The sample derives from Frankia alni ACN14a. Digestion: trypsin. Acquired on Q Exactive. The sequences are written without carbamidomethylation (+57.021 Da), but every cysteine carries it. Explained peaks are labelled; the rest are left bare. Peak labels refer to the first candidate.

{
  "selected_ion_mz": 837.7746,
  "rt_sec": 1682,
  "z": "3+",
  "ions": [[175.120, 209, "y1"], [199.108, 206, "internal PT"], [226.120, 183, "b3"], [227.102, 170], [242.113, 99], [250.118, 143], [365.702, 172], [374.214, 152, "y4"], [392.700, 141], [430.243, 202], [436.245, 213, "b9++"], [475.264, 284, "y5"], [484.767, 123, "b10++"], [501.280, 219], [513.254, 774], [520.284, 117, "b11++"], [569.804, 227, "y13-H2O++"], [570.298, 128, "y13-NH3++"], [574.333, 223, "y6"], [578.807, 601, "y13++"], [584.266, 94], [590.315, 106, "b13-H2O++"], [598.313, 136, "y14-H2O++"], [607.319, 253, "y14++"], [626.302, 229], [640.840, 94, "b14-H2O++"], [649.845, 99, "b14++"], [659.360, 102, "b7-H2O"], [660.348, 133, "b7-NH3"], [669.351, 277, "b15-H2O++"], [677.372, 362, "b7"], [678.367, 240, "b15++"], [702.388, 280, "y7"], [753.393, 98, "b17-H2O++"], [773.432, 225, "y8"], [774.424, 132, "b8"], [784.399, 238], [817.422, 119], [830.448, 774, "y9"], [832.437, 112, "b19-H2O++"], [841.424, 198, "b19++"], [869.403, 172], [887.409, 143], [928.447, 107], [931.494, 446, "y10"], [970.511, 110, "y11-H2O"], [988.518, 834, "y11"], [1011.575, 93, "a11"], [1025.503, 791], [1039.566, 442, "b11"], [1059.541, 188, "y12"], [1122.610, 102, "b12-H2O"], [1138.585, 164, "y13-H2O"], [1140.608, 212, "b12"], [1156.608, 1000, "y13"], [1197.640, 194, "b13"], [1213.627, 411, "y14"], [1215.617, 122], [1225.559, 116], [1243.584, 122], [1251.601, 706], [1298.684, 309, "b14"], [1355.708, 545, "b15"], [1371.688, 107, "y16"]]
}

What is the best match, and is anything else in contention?
AGPPRPTPPPATGTGPAGTGAQVTGAAR (prob. 99%)

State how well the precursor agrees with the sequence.
Compared with the calculated m/z (837.7736), the error amounts to +1.2 ppm.

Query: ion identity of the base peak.
The peak at m/z 1156.608 belongs to y13, i.e. the last 13 residues (PAGTGAQVTGAAR), charge 1+.